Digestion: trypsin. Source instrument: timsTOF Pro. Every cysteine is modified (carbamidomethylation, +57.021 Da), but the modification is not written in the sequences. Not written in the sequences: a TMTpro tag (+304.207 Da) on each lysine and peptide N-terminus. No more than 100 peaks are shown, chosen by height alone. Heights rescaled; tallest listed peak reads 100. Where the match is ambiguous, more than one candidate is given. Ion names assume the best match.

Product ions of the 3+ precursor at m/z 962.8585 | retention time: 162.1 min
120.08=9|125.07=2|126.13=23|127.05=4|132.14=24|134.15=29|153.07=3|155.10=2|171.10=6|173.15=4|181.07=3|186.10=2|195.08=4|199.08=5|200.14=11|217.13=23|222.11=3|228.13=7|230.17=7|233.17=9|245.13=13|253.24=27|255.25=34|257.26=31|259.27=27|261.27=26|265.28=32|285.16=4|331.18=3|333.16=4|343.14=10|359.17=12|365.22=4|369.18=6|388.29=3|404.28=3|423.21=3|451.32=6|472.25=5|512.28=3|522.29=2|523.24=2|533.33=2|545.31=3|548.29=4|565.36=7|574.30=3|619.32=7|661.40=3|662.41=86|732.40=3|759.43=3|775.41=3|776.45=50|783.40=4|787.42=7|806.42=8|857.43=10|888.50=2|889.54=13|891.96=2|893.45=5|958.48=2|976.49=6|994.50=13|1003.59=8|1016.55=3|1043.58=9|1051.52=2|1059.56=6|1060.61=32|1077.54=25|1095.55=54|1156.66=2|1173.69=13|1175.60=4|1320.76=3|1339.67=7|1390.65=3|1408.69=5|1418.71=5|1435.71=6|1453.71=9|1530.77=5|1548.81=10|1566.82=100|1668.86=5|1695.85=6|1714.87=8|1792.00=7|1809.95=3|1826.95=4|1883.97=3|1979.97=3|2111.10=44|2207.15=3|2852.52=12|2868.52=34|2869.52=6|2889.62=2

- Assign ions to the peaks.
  {"451.32": "y1+", "565.36": "y2+", "662.41": "y3+", "776.45": "y4+", "889.54": "y5+", "1003.59": "y6+", "1060.61": "y7+", "1173.69": "y8+", "1320.76": "y9+", "1792.00": "y13+", "404.28": "b1+", "533.33": "b2+", "806.42": "b5+", "893.45": "b6+", "994.50": "b7+", "1095.55": "b8+", "1339.67": "b10+", "1453.71": "b11+", "1566.82": "b12+", "1826.95": "b14+", "1883.97": "b15+", "2111.10": "b17+", "759.43": "y4-NH3+", "1043.58": "y7-NH3+", "522.29": "y7-NH3++", "1156.66": "y8-NH3+", "976.49": "b7-H2O+", "1077.54": "b8-H2O+", "1435.71": "b11-H2O+", "1548.81": "b12-H2O+", "1695.85": "b13-H2O+", "1809.95": "b14-NH3+", "2207.15": "b18-H2O+", "200.14": "internal NL-CO", "217.13": "internal PF-CO", "228.13": "internal NL", "245.13": "internal PF", "285.16": "internal IGN", "359.17": "internal PFN", "472.25": "internal PFNL", "619.32": "internal PFNLF", "120.08": "imm F", "126.13": "tag reporter", "132.14": "tag reporter", "134.15": "tag reporter"}

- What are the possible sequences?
  1. VEGSESTTPFNLFIGNLNPNK, 0.99

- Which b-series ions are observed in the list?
  b1, b2, b5, b6, b7, b8, b10, b11, b12, b14, b15 and b17.

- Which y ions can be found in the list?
  y1, y2, y3, y4, y5, y6, y7, y8, y9 and y13.

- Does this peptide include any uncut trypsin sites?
  None present.

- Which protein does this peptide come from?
  Nucleolin (Ncl, A0A8C2QPD9), residues 300 to 320 (other genes whose proteins hold it: 1).